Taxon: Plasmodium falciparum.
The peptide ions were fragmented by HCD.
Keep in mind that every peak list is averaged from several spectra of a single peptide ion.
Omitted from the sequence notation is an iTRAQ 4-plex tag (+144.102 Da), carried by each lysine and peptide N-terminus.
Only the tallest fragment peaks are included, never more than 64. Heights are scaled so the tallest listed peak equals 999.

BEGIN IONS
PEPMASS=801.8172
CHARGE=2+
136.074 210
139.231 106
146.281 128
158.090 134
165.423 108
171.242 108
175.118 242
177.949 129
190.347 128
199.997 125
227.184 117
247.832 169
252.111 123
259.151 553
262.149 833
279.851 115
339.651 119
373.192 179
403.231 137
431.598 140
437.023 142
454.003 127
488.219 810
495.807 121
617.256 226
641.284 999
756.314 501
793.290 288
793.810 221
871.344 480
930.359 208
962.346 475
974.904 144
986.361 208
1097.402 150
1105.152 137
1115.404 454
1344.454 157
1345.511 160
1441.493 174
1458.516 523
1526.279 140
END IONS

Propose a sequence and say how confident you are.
{"NNDEDDDYSESR": "confident"}

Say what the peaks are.
136.07 imm. Y, 158.09 y1-NH3, 175.12 y1, 259.15 b1, 262.15 y2, 373.19 b2, 488.22 b3, 617.26 b4, 641.28 y5, 756.31 y6, 793.29 precursor-NH3^2+, 871.34 y7, 962.35 b7, 986.36 y8, 1097.40 y9-H2O, 1115.40 y9

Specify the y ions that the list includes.
y1, y2, y5, y6, y7, y8 and y9.